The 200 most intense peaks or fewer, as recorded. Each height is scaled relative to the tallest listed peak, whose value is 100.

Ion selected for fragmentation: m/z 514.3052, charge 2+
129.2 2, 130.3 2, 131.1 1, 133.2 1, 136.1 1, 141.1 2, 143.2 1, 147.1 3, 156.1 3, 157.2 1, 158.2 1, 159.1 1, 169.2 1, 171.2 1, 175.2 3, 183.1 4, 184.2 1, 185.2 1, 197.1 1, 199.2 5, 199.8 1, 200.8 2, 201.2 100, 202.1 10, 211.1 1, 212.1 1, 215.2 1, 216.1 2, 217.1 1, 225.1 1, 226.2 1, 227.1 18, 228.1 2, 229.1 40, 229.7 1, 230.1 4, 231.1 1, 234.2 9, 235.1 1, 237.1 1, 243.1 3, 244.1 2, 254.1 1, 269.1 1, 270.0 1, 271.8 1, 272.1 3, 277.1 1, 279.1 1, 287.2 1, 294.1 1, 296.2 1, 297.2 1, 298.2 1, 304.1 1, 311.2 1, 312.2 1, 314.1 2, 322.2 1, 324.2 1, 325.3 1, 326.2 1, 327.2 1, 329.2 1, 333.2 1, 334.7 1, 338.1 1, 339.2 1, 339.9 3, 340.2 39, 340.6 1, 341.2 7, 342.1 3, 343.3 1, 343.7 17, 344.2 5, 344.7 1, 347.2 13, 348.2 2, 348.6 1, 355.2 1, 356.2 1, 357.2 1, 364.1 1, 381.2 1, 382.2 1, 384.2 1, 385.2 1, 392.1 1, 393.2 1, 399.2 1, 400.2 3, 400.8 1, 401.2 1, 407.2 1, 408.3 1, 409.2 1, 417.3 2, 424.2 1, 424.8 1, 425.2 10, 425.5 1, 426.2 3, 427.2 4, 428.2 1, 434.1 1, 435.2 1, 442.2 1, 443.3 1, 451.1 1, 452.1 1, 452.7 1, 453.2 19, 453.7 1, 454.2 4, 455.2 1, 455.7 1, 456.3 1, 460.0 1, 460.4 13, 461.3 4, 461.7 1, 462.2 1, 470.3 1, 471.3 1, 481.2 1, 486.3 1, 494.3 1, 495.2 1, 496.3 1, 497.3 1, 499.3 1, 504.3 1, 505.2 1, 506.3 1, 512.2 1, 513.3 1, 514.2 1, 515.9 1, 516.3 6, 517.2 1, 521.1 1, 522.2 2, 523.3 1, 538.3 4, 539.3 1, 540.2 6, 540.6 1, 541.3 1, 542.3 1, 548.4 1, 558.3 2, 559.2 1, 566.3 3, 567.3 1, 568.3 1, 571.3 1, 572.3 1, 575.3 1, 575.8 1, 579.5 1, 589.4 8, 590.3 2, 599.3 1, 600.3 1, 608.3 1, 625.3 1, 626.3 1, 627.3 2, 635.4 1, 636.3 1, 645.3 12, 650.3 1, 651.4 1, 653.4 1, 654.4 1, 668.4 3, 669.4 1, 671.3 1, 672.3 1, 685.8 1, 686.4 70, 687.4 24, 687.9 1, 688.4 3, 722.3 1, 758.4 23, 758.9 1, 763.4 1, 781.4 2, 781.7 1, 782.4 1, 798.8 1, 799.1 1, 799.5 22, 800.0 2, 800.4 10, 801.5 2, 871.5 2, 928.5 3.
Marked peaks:
m/z 201.2: a2
m/z 686.4: y6
m/z 229.1: b2
m/z 687.4: y6 13C
m/z 799.5: y7
m/z 343.7: y6++
m/z 460.4: y4
m/z 347.2: y3
m/z 234.2: y2
m/z 589.4: y5
m/z 461.3: y4 13C
m/z 668.4: y6-H2O
m/z 147.1: y1
m/z 400.2: y7++
m/z 590.3: y5 13C
m/z 314.1: a3
m/z 129.2: y1-H2O
m/z 669.4: y6-H2O 13C
Call: DILPELLSK
ID confidence: near certain, 99%
Molecular formula: C47H82N10O15
Theoretical neutral mass: 1026.5961 Da
Mass error: -0.3 ppm
Cleavages seen: 7 of 8
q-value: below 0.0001
Source protein: Aspartyl/glutamyl-tRNA(Asn/Gln) amidotransferase subunit B (gatB, Q10XY9)
Stretches of unproven order: D1-I2

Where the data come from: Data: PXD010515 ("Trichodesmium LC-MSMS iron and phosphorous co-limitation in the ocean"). Origin (species): Trichodesmium erythraeum IMS101. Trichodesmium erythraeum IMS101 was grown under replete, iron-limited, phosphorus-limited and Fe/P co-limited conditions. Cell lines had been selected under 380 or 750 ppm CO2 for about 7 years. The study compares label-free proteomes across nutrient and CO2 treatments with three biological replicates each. Sample conditions: strain: IMS101. Proteins were digested with trypsin. Instrument for these spectra: Orbitrap Fusion. The fragment scans are low resolution (about ±0.5 m/z).